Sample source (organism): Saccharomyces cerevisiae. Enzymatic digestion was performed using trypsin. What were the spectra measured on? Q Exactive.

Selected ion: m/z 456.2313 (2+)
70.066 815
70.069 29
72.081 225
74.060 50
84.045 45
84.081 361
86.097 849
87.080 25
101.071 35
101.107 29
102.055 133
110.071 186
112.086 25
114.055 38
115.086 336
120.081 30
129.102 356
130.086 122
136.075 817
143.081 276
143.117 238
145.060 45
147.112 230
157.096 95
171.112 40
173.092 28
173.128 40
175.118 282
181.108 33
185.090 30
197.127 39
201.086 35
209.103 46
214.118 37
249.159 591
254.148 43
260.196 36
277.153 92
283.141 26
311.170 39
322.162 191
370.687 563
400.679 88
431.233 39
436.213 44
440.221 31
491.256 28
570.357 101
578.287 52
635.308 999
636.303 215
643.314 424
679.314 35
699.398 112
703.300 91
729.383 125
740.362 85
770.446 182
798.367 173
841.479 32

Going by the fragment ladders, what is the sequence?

Precursor at m/z 456.2313 and 2+, hence neutral mass 910.448 Da.

Take water plus a proton (19.018) as the start and read the y series from the C-terminus:
y1 175.118: +156.100 = R
y ion 491.256: +316.138 = an unread stretch
y ion 578.287: +87.031 = S
y ion 635.308: +57.021 = G
y ion 798.367: +163.059 = Y
Last y -> MH+ (whole peptide): 113.09 = L/I

What the steps support is LYGS(316.138 Da)R; they leave the rest open. L is written for L/I.

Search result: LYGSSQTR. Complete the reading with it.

316.138 = SQT (calculated 316.138)
Whole peptide: calculated 910.451 Da, measured 910.448.

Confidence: 99%
Ion assignments:
imm. T 74.06
imm. Q-NH3 84.05
imm. L/I 86.10
imm. Q 101.07
imm. R-NH3 112.09
imm. Y 136.08
y1 175.12
a2 249.16
b2 277.15
y4 491.26
y5 578.29
y6 635.31
y7 798.37